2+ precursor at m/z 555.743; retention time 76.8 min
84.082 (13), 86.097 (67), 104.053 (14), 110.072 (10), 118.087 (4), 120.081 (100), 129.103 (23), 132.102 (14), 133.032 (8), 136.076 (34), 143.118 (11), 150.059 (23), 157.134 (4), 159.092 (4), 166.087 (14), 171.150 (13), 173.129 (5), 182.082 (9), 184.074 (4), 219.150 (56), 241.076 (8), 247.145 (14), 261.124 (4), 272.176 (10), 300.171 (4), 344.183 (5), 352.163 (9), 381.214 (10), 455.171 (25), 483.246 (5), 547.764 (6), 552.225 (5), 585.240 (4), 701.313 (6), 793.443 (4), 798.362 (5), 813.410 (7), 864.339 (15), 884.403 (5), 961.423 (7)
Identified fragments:
120.08,immonium F
219.15,a(2)
136.08,immonium Y
455.17,VDHC internal
150.06,y(1)
864.34,y(7)
247.15,b(2)
104.05,immonium M
110.07,immonium H
352.16,VDH internal
241.08,HC internal
961.42,b(8)
701.31,b(6)
798.36,b(7)
261.12,PY internal
Shortlist:
1) FVVDHCPYM	0.98
Modified residues: none; Elemental formula: C51H71N11O13S2; Calculated mass: 1109.4674 Da; Bonds covered: 4 of 8; Source protein: Integrator complex subunit 13 (INTS13, Q9NVM9); Position in protein: 12-20; Precursor neutral mass: 1109.471 Da; Order not fixed by the main ion series: F1-V2, V3-C6

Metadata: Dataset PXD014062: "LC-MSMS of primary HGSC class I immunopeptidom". The sample is from Homo sapiens. Sample details: material: ovarian tumor tissue; clinical group: high-grade serous ovarian carcinoma; extract: MHC class I immunoprecipitated peptides (W6/32). Take into account that no protease digestion was applied to these peptides. Spectra were acquired on Q Exactive HF.